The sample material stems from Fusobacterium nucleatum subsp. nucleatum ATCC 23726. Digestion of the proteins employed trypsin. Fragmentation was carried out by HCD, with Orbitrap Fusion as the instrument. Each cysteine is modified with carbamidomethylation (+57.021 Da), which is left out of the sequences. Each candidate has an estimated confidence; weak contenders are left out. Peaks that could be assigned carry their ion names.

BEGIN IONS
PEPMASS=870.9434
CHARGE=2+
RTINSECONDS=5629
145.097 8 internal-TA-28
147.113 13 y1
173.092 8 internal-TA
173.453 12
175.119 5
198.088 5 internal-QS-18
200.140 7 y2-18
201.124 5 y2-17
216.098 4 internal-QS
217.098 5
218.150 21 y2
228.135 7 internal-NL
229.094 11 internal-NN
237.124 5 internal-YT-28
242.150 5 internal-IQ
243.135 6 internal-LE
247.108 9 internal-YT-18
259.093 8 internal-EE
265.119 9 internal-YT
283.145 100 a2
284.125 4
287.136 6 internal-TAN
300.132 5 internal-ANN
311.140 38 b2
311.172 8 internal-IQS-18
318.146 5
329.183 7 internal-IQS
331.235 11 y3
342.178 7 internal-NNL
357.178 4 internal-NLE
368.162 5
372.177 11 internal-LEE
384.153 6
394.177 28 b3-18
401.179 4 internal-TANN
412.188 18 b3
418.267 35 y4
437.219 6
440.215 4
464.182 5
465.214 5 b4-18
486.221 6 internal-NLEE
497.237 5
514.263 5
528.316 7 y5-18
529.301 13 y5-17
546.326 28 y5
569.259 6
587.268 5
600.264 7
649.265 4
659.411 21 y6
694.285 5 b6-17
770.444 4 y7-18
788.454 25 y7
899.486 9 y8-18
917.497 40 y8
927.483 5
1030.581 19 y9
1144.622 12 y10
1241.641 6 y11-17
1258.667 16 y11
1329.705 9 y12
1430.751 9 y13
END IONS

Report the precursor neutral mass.
Computed: 1739.872 Da. Method: (m/z − 1.00728) × 2.

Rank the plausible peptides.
{"FYTANNLEEIQSLAK": "99%"}

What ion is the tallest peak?
You are looking at a2 at m/z 283.145, which corresponds to the first 2 residues (FY), charge 1+, minus CO.

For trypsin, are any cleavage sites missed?
None.